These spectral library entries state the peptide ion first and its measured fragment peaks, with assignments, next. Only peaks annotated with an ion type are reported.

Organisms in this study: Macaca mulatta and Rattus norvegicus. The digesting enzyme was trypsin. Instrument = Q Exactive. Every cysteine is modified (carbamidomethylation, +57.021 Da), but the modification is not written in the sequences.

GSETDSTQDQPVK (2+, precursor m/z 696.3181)
102.055	496	immonium E
117.066	94	a2
127.050	449	b2-H2O
129.102	703	y1-H2O
130.086	123	y1-NH3
145.061	177	b2
147.112	894	y1
199.071	151	int SE-H2O
217.081	145	int SE
256.091	556	b3-H2O
343.232	999	y3
454.265	346	y4-NH3
586.313	193	y5
714.374	175	y6
815.421	335	y7
902.451	718	y8
1017.488	712	y9
1118.526	397	y10
ID confidence: near certain, 99%